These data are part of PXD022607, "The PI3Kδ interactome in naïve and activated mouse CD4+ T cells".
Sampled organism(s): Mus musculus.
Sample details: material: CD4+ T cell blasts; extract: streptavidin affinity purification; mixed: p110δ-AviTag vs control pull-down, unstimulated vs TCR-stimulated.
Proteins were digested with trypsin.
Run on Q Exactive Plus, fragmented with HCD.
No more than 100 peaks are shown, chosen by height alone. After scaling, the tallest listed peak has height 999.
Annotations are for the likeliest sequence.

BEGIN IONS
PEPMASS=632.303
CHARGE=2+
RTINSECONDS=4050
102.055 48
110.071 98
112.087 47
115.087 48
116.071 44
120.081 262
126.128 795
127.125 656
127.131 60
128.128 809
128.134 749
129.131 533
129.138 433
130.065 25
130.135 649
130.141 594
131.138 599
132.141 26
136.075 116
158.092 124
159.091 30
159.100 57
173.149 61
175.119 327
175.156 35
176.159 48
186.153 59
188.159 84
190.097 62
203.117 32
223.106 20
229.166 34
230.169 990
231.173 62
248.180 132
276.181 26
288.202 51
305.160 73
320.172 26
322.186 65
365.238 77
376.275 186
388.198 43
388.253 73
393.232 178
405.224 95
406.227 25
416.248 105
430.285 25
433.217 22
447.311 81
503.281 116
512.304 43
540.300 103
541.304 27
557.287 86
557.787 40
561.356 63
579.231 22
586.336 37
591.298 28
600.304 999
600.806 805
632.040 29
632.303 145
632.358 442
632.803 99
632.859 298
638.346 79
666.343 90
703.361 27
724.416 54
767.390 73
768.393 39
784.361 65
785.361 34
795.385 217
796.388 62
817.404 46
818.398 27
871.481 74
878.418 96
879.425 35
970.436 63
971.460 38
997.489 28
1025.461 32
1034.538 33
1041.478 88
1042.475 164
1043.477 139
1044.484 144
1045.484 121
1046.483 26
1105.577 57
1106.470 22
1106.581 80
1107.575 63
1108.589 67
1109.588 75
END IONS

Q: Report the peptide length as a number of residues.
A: Residues: 7.

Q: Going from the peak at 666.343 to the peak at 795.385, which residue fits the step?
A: The two peaks differ by 129.042; this matches glutamate (E), residue mass 129.043.

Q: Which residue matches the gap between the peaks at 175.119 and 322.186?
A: A residue mass of 147.068, that of phenylalanine (F), matches the observed gap of 147.067.

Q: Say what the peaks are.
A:
600.304,precursor-CH4SO++
230.169,whole tag
128.128,reporter
600.806,precursor-CH4SO++ M+1
126.128,reporter
128.134,reporter
127.125,reporter
130.135,reporter
131.138,reporter
130.141,reporter
129.131,reporter
129.138,reporter
175.119,y(1)
120.081,imm. F
795.385,b(4)
632.303,precursor++
158.092,y(1)-NH3
136.075,imm. Y
503.281,b(2)
416.248,b(1)
632.803,precursor++ M+1
878.418,b(5)-CH4SO
405.224,y(3)-CH4SO
666.343,b(3)
638.346,a(3)
305.160,y(2)-NH3
767.390,a(4)
388.253,a(1)
322.186,y(2)
784.361,y(6)-CH4SO
231.173,whole tag M+1
796.388,b(4) M+1
127.131,reporter
102.055,imm. E
112.087,imm. R-NH3
768.393,a(4) M+1
879.425,b(5)-CH4SO M+1
785.361,y(6)-CH4SO M+1
159.091,imm. W
132.141,reporter M+1
406.227,y(3)-CH4SO M+1

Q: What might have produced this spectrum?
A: (+229.16)-WSYEM(+15.99)FR
Probability correct: 0.99
Runners-up: none close

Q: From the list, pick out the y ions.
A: y1 and y2.